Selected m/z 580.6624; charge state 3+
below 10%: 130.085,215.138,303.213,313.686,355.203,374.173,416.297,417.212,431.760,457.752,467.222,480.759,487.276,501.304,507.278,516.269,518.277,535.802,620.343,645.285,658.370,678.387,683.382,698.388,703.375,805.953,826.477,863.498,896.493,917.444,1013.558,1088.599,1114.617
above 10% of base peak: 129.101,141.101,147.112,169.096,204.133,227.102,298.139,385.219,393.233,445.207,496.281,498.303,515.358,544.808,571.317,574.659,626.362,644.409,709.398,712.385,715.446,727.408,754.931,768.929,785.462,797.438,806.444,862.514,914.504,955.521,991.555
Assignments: b14^2 at 797.438, y8 at 914.504, b13^2 at 768.929, precursor-18^3 at 574.659, b12^2 at 712.385, b6 at 727.408, y2 at 204.133, b3 at 385.219, b5 at 626.362, y7^2 at 393.233, y1-18 at 129.101, b8 at 955.521, y1 at 147.112, y7 at 785.462, b4 at 498.303, b6-18 at 709.398, b6-18^2 at 355.203, b10^2 at 620.343, y10 at 1114.617, y1-17 at 130.085, y8-18 at 896.493, b12-18^2 at 703.375, b7 at 826.477, y8^2 at 457.752, y12^2 at 678.387, b5^2 at 313.686, y5 at 501.304
Putative peptide: RLDIQTVEQRPSIGK
Est. probability: 99%
Other possibilities: none close
Modifications: none | Formula: C74H130N24O24 | Precursor mass error: -2.1 ppm | Matched intensity: 37% | Bond coverage: 10 of 14 | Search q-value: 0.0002 | Neutral mass: 1738.965 Da
Looks chimeric with: APEFAEVIRK, 2+, precursor 580.33. Ions: b2 at 169.096, b3 at 298.139, y2 at 303.213, y3 at 416.297, b4 at 445.207, y5 at 644.409, b6 at 645.285, y6 at 715.446, y7 at 862.514, y8 at 991.555

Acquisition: Species in the dataset: Yarrowia lipolytica and Rhodotorula toruloides. The sample: strain: IFO0880; material: cells; method: label-free data-dependent acquisition, Orbitrap Fusion Lumos. The enzyme used for digestion was trypsin. Method used for fragmentation: HCD.